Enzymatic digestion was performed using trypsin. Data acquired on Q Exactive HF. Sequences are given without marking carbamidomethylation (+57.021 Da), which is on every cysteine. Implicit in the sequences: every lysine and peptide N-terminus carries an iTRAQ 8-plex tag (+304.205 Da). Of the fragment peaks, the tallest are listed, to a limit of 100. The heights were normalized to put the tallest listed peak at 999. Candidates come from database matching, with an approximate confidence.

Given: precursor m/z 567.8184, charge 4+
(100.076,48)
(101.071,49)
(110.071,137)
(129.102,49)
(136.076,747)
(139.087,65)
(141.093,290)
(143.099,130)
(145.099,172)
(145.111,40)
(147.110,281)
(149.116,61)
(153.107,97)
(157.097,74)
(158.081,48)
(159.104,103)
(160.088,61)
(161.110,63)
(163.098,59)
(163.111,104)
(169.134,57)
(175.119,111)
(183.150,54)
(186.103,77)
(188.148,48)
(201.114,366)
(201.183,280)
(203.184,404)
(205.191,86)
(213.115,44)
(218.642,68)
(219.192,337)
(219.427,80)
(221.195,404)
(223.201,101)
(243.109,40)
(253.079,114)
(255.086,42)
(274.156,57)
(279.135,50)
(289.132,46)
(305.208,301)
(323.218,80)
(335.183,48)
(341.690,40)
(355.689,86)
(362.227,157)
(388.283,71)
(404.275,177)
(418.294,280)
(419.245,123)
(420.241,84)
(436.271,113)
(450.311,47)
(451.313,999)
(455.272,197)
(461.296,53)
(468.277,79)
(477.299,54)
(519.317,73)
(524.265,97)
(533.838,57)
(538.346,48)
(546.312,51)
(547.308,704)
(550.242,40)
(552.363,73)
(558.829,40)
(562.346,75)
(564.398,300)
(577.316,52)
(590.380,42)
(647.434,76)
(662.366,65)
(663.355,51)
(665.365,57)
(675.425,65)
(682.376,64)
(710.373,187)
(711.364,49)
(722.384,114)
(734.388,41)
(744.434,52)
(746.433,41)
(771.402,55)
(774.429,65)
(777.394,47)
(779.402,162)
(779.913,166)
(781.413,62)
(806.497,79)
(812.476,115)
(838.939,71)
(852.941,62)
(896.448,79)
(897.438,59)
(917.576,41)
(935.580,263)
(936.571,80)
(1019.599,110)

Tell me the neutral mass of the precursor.
With 1.00728 as the proton mass, (m/z − 1.00728) × 4 = 2267.244 Da.

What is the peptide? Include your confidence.
1. GGQYADKDNFLK [90%]

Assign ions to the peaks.
y1 451.313, Y immonium 136.076, b3 547.308, intact tag 305.208, y2 564.398, b4 710.373, b9^2 779.402, b1 362.227, b2 419.245, b8^2 722.384, b6 896.448, a3 519.317, a4 682.376, b5 781.413, b10^2 852.941, y7^2 744.434, internal DKD 663.355, Q immonium 101.071, internal DKDN 777.394

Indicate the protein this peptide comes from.
chitinase (B5B0D3), residues 172 to 183; it is shared, with other genes numbering 1.

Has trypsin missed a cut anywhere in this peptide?
The peptide has 1, after K7.

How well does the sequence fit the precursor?
The error is -10.3 ppm relative to the theoretical m/z of 567.8242.

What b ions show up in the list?
b1, b2, b3, b4, b5, b6, b8, b9 and b10.